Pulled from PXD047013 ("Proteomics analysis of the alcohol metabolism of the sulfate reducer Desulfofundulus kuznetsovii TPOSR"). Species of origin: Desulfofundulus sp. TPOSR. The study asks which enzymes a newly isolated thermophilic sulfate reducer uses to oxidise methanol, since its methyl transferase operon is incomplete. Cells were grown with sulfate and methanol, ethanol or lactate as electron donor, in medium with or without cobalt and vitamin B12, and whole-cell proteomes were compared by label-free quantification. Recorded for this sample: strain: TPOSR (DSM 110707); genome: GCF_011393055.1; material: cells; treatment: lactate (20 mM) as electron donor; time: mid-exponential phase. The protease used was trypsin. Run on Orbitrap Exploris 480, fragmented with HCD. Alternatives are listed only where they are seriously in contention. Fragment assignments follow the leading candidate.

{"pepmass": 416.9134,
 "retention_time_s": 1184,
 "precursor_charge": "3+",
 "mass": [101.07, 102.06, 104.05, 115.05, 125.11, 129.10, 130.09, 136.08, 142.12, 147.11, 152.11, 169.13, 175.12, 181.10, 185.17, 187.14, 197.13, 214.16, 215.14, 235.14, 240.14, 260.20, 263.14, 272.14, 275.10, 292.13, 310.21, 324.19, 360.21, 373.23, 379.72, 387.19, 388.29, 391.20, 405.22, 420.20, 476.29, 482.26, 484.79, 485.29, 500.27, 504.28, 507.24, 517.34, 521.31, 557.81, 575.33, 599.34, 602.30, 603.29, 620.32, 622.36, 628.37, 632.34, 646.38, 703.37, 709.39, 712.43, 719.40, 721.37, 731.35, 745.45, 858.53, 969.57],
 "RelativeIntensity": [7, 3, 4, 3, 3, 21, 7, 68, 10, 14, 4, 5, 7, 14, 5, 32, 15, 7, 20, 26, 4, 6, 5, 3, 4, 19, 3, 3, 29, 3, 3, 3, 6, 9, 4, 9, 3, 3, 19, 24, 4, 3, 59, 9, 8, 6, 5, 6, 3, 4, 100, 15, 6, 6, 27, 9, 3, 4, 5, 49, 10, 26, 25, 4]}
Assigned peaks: nothing assigned
Hits: unassigned
Precursor neutral mass: 1247.718 Da